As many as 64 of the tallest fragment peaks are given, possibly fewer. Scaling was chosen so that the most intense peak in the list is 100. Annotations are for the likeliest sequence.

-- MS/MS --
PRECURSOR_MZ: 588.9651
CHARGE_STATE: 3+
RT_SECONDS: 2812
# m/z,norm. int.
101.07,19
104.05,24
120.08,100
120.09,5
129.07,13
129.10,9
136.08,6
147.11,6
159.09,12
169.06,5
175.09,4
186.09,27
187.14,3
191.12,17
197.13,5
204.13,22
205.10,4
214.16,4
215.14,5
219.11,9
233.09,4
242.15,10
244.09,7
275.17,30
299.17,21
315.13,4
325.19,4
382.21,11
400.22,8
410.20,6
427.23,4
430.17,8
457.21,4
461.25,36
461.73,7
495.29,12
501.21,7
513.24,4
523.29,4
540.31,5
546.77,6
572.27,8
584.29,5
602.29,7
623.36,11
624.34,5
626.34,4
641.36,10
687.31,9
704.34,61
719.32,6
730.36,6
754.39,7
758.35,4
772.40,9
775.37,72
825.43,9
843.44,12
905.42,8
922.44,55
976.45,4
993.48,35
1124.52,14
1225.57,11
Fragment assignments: y1 147.11 | y2 204.13 | y3 275.17 | y4 461.25 | y6 704.34 | y7 775.37 | y8 922.44 | y8 2+ 461.73 | y9 993.48 | y10 1124.52 | y11 1225.57 | b2 129.07 | b3 242.15 | b4 299.17 | b5 427.23 | b6 540.31 | b7 641.36 | b8 772.40 | b9 843.44 | y1-H2O 129.10 | y6-NH3 687.31 | y7-NH3 758.35 | y8-NH3 905.42 | y9-NH3 976.45 | b5-NH3 410.20 | b6-NH3 523.29 | b7-H2O 623.36 | b7-NH3 624.34 | b8-H2O 754.39 | b9-H2O 825.43 | a2 101.07 | a3 214.16 | int GQ 186.09 | int LT-CO 187.14 | int AF-CO 191.12 | int LT-H2O 197.13 | int TM-CO 205.10 | int LT 215.14 | int AF 219.11 | int TM 233.09 | int NE 244.09 | int ANE 315.13 | int GQLT 400.22 | int NEW 430.17 | int ANEW 501.21 | Imm-M 104.05 | Imm-F 120.08 | Imm-W 159.09
Top candidate: GAIGQLTMAFANEWAGK
Confidence in the match: 99%
Modifications: none; Formula: C79H121N21O23S; Calculated mass: 1763.8665 Da; Mass error: +4.0 ppm; Protein match: 2-deoxy-D-gluconate 3-dehydrogenase (Celly_0409, F0RIB8); Location: 166-182; Precursor neutral mass: 1763.873 Da

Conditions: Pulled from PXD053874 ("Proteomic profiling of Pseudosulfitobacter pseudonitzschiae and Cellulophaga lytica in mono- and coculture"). The study covers Cellulophaga lytica and Pseudosulfitobacter pseudonitzschiae. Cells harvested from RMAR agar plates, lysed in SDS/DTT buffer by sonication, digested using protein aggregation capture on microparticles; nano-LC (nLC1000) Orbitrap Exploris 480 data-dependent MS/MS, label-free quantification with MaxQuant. Sample details: material: cells from agar colonies; medium: RMAR agar (1.2% agar). The peptides result from digestion with trypsin. The fragmentation method was HCD, and the measurements were made on Orbitrap Exploris 480.